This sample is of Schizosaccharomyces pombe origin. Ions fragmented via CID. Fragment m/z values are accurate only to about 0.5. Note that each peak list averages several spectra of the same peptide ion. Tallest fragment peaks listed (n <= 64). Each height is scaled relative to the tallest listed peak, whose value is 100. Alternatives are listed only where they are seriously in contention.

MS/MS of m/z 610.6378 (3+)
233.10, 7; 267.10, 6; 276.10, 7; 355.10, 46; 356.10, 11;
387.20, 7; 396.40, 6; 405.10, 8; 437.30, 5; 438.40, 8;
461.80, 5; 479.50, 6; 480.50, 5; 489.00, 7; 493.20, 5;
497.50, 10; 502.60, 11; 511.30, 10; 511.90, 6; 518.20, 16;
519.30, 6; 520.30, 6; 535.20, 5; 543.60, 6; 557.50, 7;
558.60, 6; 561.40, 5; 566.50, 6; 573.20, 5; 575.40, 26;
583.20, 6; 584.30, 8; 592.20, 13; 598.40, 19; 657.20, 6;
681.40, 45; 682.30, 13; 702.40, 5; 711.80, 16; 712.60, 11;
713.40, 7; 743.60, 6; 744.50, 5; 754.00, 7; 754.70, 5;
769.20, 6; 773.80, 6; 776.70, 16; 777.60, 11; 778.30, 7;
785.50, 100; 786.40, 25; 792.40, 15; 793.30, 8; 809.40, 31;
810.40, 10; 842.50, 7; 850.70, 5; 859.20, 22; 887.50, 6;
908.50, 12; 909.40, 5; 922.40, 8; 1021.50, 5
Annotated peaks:
- 276.10: y2 +EK
- 405.10: y3 +E
- 518.20: y4 +L
- 681.40: y5 +Y
- 809.40: y6 +Q
- 922.40: y7 +L
- 461.80: y7 2+
- 711.80: y11 2+
- 785.50: y12 2+ +M(+15.99)
- 859.20: y13 2+ +F
- 908.50: b7
- 1021.50: b8 +L
- 511.30: b8 2+
- 575.40: b9 2+ +Q
- 842.50: b13 2+
- 387.20: y3-H2O
- 792.40: y6-NH3
- 233.10: a2
- 682.30: y5 M+1
- 793.30: y6-NH3 M+1
- 810.40: y6 M+1
- 909.40: b7 M+1
Proposed peptide: LFM(+15.99)KEDQLQYLEEK (prob. 99%)
PTMs: oxidation on M3; Calculated monoisotopic mass: 1828.8917 Da; Share of listed intensity explained: 51%; Source protein: Heat shock protein 90 homolog (swo1, P41887)